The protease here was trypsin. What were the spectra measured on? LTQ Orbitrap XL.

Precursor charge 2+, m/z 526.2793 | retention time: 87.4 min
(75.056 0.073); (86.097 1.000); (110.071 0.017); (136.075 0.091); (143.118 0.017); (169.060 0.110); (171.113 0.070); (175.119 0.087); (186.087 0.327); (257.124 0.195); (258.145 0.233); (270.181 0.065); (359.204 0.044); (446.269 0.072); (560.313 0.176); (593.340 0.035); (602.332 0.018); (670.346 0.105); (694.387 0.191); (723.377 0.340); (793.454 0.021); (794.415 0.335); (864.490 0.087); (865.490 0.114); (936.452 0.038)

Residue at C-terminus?
The residue is arginine (R).

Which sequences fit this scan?
SGLAYNASLR - almost certain, 99%

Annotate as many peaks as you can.
86.097 → imm(L/I)
723.377 → y6
794.415 → y7
186.087 → NA internal
258.145 → b3
560.313 → y5
136.075 → imm(Y)
175.119 → y1
446.269 → y4
171.113 → GL internal
143.118 → GL-CO internal

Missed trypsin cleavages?
The peptide contains none.

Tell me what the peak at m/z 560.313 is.
m/z 560.313 represents y5, namely the last 5 residues (NASLR), charge 1+.

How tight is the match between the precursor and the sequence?
Error -1.7 ppm vs. calculated m/z 526.2802.